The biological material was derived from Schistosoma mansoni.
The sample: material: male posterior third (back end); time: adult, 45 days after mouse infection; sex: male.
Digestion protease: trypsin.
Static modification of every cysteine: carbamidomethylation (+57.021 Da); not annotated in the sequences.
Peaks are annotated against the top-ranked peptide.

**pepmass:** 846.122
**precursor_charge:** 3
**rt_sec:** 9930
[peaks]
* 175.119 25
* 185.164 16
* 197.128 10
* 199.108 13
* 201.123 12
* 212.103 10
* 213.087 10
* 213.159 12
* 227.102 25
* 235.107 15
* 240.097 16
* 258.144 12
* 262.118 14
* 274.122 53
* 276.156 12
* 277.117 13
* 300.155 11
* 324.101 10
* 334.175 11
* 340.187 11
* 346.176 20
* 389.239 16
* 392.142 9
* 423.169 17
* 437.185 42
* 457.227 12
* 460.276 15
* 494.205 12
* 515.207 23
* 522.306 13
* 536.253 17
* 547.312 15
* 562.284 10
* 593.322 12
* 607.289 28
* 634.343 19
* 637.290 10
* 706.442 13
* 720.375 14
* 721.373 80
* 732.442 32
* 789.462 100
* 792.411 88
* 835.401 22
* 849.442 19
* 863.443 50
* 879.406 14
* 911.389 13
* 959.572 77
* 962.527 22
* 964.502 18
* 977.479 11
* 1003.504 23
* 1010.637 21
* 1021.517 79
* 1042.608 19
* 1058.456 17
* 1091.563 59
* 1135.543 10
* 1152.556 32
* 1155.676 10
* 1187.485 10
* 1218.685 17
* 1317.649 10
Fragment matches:
  175.119 y1
  522.306 y4
  732.442 y6
  789.462 y7
  959.572 y9
  213.159 b2
  593.322 b5
  721.373 b6
  792.411 b7
  849.442 b8
  962.527 b9
  1091.563 b10
  1317.649 b12
  1042.608 y10-CH4SO
  185.164 a2
  300.155 internal GLE
  340.187 internal LEP
Shortlist:
1) IVGWHQAGLEPELM[+15.9949]GLGPIYAIR [probable, 90%]
Intensity explained: 41%
Bonds covered: 13 of 22
Protein: Acetyl-CoA acetyltransferase, cytosolic (A0A5K4F2Y1)
Residues: 308-330
Species: Schistosoma mansoni
Stretches of unproven order: I1-V2, G3-H5, P11-E12, L13-M14, G15-L16, P18-I19, Y20-I22